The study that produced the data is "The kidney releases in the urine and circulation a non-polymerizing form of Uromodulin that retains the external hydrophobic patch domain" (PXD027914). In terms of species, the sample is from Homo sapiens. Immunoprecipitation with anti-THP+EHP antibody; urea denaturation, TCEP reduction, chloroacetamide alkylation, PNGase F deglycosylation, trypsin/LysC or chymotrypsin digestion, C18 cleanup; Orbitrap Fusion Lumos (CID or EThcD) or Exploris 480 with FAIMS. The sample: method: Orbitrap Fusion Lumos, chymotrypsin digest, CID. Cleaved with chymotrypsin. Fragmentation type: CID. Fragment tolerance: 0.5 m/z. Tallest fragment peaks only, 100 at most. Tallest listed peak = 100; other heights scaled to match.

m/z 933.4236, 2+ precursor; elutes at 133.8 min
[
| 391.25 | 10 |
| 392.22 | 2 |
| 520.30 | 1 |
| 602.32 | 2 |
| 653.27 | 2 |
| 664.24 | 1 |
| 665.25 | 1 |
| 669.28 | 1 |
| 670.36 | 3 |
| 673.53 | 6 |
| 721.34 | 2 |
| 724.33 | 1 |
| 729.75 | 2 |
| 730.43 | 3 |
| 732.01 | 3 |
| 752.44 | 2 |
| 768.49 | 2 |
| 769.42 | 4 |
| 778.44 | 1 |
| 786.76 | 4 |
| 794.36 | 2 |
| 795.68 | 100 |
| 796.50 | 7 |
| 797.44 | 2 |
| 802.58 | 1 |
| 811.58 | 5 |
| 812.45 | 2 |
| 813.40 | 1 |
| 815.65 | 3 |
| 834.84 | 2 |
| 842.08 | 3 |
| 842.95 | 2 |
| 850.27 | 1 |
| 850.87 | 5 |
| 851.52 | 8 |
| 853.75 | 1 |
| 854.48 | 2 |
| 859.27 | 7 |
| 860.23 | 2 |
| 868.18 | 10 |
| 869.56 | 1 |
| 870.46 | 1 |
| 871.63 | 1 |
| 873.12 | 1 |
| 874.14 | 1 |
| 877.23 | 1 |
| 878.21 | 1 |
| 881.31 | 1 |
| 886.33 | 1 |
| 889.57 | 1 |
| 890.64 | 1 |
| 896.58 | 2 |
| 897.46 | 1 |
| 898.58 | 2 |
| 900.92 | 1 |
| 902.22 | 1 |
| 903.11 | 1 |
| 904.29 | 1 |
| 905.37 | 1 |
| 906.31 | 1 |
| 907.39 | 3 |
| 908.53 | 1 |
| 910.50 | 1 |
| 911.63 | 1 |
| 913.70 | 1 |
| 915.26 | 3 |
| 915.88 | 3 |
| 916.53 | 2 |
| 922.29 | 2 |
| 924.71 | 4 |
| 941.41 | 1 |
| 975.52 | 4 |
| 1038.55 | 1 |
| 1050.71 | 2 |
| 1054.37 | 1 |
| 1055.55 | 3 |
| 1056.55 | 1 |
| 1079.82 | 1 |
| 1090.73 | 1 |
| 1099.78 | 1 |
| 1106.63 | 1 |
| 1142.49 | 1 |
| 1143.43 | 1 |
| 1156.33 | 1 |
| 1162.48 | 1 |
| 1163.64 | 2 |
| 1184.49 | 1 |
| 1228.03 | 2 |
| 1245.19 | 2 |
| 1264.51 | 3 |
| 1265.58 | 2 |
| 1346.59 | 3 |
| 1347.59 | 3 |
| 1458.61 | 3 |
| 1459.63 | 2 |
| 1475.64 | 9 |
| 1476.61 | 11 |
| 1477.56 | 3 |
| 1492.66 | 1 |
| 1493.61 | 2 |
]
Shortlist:
#1 IEMGGNPLENSGFEPGAF [90%]
PTMs: none
Molecular formula: C82H120N20O28S
Cleavages seen: 4 of 17
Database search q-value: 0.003
Organism: Homo sapiens
Measured neutral mass: 1864.833 Da
Cleavage: one end was not made by the enzyme
Identified fragments:
b8-17 795.68
y17-18^2 868.18
y4 391.25
b14 1475.64
b8-17 iso1 796.50
y8 811.58
y12 1264.51
b10 1055.55
y9-18 907.39
b14-17 1458.61
b13 1346.59
b6 602.32
y12 iso1 1265.58
y4 iso1 392.22
b14-17 iso1 1459.63
b10 iso1 1056.55
y9-18 iso1 908.53